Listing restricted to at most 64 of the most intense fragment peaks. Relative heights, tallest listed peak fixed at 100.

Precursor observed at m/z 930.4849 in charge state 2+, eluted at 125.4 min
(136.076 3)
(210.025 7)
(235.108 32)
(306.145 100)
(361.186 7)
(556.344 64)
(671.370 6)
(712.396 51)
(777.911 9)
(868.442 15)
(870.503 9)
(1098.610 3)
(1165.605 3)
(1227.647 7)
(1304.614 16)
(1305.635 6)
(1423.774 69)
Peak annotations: {"y5": 556.34, "y6 +D": 671.37, "y8 +AK": 870.50, "y10 +EV": 1098.61, "y11 +E": 1227.65, "y13 +PV": 1423.77, "y13²⁺": 712.40, "y14²⁺ +M": 777.91, "b2 +YA": 235.11, "b3 +A": 306.15, "b12": 1304.61, "immonium Y": 136.08}
Plausible peptides:
1. YAAMPVEEVAKDPQALK | 0.99
Theoretical neutral mass: 1858.9499 Da
Share of listed intensity explained: 91%
Source protein: Cbb3-type cytochrome c oxidase subunit (ccoP-I, Q88F46)
Taxon: Pseudomonas putida

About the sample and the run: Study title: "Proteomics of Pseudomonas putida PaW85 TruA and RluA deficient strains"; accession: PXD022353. The biological source of the sample is Pseudomonas putida KT2440. Conditions of this sample: strain: PaW85 (KT2440 isogenic); material: whole cells; genotype: wild type; medium: M9 glucose + casamino acids; time: mid-log phase. The digestion used trypsin. Data acquired on LTQ Orbitrap XL.